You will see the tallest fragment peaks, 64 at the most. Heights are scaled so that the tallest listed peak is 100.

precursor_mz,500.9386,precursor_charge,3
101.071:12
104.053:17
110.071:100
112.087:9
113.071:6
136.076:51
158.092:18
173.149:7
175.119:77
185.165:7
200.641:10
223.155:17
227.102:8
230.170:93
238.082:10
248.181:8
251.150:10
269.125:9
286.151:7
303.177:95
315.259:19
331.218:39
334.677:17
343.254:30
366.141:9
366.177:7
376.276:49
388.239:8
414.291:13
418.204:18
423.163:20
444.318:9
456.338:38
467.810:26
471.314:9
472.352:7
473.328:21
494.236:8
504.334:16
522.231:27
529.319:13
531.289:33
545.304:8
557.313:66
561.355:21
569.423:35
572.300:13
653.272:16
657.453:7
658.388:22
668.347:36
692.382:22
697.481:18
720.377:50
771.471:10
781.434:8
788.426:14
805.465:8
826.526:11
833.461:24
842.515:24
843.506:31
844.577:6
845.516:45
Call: (+229.16)-TPEYLHIDQR [almost certain]
Modified residues: a TMT 6/10/11-plex tag on the N-terminus
Calculated mass: 1499.7935 Da
Precursor mass error: +0.3 ppm
Cleavages seen: 8 of 9
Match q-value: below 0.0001
Stretches of unproven order: P2-E3
Peak labels:
101.071:12 imm(Q)
104.053:17 ?
110.071:100 imm(H)
112.087:9 imm(R-NH3)
113.071:6 ?
136.076:51 imm(Y)
158.092:18 y1-NH3
173.149:7 ?
175.119:77 y1
185.165:7 ?
200.641:10 ?
223.155:17 LH-CO internal
227.102:8 PE internal
230.170:93 tag ion
238.082:10 ?
248.181:8 ?
251.150:10 LH internal
269.125:9 ?
286.151:7 y2-NH3
303.177:95 y2
315.259:19 ?
331.218:39 b1
334.677:17 y5 2+
343.254:30 ?
366.141:9 ?
366.177:7 HID internal
376.276:49 ?
388.239:8 ?
414.291:13 ?
418.204:18 y3
423.163:20 ?
444.318:9 ?
456.338:38 ?
467.810:26 ?
471.314:9 ?
472.352:7 ?
473.328:21 ?
494.236:8 HIDQ internal
504.334:16 ?
522.231:27 ?
529.319:13 a3
531.289:33 y4
545.304:8 ?
557.313:66 b3
561.355:21 ?
569.423:35 ?
572.300:13 ?
653.272:16 ?
657.453:7 ?
658.388:22 ?
668.347:36 y5
692.382:22 a4
697.481:18 ?
720.377:50 b4
771.471:10 ?
781.434:8 y6
788.426:14 ?
805.465:8 a5
826.526:11 ?
833.461:24 b5
842.515:24 ?
843.506:31 ?
844.577:6 ?
845.516:45 ?

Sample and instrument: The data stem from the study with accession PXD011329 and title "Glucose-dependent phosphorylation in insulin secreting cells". The sample was obtained from Rattus norvegicus. Recorded for this sample: strain: INS-1E; material: cell lysate; medium: Krebs-Ringer bicarbonate HEPES buffer; multiplexed conditions: high glucose 16.7 mM and low glucose 2.5 mM at 5, 30 and 60 min. The protease used was trypsin. The mass spectrometer was LTQ Orbitrap Elite.